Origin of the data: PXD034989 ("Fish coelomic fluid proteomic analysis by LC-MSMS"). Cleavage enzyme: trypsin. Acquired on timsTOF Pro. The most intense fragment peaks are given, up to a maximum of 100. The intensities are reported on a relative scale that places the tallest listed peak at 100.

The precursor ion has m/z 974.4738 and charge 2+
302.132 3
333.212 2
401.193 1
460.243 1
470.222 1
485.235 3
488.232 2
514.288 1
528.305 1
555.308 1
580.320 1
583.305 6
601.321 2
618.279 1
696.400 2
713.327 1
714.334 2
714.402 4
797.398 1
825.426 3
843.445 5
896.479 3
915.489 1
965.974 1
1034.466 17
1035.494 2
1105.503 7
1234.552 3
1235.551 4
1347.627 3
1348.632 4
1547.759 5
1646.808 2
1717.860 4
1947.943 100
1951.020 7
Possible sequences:
#1 TEAVSILEAPSHC[Carbamidomethyl]GYSVK (high)
Mods: carbamidomethylation on C13
Molecular formula: C84H134N22O29S
Error: -4.0 ppm
Source protein: Uncharacterized protein LOC113109397 isoform X1 (LOC113109397, A0A6P6Q5E9)
Measured neutral mass: 1946.933 Da
What each peak is:
mz,ion
302.132,b3
333.212,y3
470.222,b5-H2O
488.232,b5
583.305,b6-H2O
601.321,b6
696.400,b7-H2O
713.327,y6
714.402,b7
825.426,b8-H2O
843.445,b8
896.479,b9-H2O
965.974,precursor-NH3++
1034.466,y9
1105.503,y10
1234.552,y11
1235.551,y11 M+1
1347.627,y12
1348.632,y12 M+1
1547.759,y14
1646.808,y15
1717.860,y16
1947.943,precursor